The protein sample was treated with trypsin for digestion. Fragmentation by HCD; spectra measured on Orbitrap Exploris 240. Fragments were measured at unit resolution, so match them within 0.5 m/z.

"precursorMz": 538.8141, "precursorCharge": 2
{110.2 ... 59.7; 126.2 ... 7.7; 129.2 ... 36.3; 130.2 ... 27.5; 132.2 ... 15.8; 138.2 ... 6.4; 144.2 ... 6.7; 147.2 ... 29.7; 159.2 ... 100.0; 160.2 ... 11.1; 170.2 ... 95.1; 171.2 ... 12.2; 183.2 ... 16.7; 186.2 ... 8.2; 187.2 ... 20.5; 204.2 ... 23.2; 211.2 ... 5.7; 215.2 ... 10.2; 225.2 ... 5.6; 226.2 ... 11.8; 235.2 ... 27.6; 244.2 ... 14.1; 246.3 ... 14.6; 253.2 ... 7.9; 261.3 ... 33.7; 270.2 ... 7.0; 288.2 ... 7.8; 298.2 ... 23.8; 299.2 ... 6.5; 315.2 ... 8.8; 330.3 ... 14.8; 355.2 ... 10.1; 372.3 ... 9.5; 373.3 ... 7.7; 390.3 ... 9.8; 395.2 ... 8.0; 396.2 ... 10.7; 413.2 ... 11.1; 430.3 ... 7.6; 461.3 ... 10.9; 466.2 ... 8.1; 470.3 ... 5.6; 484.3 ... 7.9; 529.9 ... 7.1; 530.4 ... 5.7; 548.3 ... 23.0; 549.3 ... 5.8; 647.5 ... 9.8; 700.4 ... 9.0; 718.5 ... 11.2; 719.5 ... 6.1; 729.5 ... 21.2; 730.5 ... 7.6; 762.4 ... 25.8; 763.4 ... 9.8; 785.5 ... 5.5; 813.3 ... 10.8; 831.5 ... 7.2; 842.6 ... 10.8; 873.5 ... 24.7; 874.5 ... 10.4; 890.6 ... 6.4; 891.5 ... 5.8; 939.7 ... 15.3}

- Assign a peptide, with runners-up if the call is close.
  HPIGQQGIVK
Match confidence: near certain, 99%
Alternatives: n/a

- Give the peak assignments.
  129.2  y1-H2O
147.2  y1
235.2  b2
246.3  y2
330.3  b3-H2O
470.3  y9^2
529.9  precursor-H2O^2
700.4  b7-H2O
718.5  b7
719.5  b7 isotope
729.5  y7
730.5  y7 isotope
831.5  b8
842.6  y8
939.7  y9

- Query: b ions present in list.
  b2, b7 and b8.